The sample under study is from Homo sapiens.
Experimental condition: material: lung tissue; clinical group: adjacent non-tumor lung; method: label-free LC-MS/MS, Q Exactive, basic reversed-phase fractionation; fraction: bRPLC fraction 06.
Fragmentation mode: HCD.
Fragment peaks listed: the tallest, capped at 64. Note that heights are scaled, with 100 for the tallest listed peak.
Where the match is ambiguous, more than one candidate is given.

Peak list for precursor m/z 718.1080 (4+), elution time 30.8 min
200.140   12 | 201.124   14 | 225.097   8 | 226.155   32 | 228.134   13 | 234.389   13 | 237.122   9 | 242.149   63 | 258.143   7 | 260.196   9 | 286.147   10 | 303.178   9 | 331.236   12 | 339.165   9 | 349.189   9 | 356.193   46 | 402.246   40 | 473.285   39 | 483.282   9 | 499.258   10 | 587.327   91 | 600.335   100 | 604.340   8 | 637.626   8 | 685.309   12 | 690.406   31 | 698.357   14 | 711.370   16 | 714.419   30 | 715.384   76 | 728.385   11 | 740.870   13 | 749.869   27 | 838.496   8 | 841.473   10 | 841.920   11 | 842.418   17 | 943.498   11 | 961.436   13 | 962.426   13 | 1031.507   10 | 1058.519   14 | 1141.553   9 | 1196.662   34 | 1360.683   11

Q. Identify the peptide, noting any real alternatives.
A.
1) (carb)-SDDPKVEFLLNAHSSKDEVQNAVQR [99%]

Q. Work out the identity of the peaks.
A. 303.178 = y2; 402.246 = y3; 473.285 = y4; 587.327 = y5; 715.384 = y6; 943.498 = y8; 1058.519 = y9; 1360.683 = y12; 841.920 = y15(2+); 685.309 = b6; 961.436 = b8; 286.147 = y2-NH3; 698.357 = y6-NH3; 740.870 = y13-NH3(2+); 714.419 = internal PKVEFL; 842.418 = y15(2+) 13C

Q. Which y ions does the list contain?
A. y2, y3, y4, y5, y6, y8, y9, y12 and y15.

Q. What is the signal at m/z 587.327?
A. The peak at m/z 587.327 belongs to y5, i.e. the last 5 residues (NAVQR), charge 1+.

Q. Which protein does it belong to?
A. Collagen alpha-3(VI) chain (COL6A3, P12111), residues 1277 to 1301.